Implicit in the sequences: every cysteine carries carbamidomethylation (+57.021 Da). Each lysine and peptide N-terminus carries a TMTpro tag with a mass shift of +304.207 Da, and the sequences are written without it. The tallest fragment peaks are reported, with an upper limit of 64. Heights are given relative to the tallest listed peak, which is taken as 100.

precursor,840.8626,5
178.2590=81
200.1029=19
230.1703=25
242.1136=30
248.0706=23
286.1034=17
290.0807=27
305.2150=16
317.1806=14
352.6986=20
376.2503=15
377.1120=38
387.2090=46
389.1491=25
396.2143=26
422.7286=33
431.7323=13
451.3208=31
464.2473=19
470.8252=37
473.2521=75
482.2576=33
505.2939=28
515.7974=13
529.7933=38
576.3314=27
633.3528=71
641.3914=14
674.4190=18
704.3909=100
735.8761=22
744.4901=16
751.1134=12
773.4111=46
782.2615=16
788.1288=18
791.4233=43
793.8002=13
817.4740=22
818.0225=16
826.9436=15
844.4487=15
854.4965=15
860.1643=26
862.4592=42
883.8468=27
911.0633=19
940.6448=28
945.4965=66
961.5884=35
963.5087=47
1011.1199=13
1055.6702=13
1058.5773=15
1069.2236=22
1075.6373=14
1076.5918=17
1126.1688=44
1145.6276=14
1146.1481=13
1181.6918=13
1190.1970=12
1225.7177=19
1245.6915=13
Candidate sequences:
* AEAGASATLSCEVAQAQTEVTWFKDGKK (prob. 0.99)
Mods: only the fixed ones
Calculated monoisotopic mass: 4199.2679 Da
Precursor error: +2.1 ppm
Share of listed intensity explained: 64%
Bonds covered: 23 of 27
Observed mass: 4199.277 Da
Assigned peaks:
178.2590=81 n/a
200.1029=19 internal AQ
230.1703=25 n/a
242.1136=30 n/a
248.0706=23 internal SC
286.1034=17 n/a
290.0807=27 internal CE
305.2150=16 cleaved tag
317.1806=14 n/a
352.6986=20 n/a
376.2503=15 b1
377.1120=38 internal SCE
387.2090=46 n/a
389.1491=25 internal CEV
396.2143=26 n/a
422.7286=33 n/a
431.7323=13 n/a
451.3208=31 y1
464.2473=19 n/a
470.8252=37 y3(2+)
473.2521=75 n/a
482.2576=33 n/a
505.2939=28 b2
515.7974=13 n/a
529.7933=38 n/a
576.3314=27 b3
633.3528=71 b4
641.3914=14 y8(3+)
674.4190=18 y9(3+)
704.3909=100 b5
735.8761=22 n/a
744.4901=16 y5(2+)
751.1134=12 y11(3+)
773.4111=46 b6-18
782.2615=16 n/a
788.1288=18 n/a
791.4233=43 b6
793.8002=13 y12(3+)
817.4740=22 y13(3+)
818.0225=16 y6(2+)
826.9436=15 n/a
844.4487=15 b7-18
854.4965=15 n/a
860.1643=26 y14(3+)
862.4592=42 b7
883.8468=27 y15(3+)
911.0633=19 y7(2+)
940.6448=28 y3
945.4965=66 b8-18
961.5884=35 y8(2+)
963.5087=47 b8
1011.1199=13 y9(2+)
1055.6702=13 y4
1058.5773=15 b9-18
1069.2236=22 n/a
1075.6373=14 y10(2+)
1076.5918=17 b9
1126.1688=44 y11(2+)
1145.6276=14 n/a
1146.1481=13 n/a
1181.6918=13 y12-17(2+)
1190.1970=12 y12(2+)
1225.7177=19 y13(2+)
1245.6915=13 n/a

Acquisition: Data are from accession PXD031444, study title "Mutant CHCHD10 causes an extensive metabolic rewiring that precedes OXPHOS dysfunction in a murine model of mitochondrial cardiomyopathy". The biological source of the sample is Mus musculus. Conditions of this sample: material: heart. The sample was digested using trypsin. Run on Orbitrap Fusion Lumos, fragmented with HCD.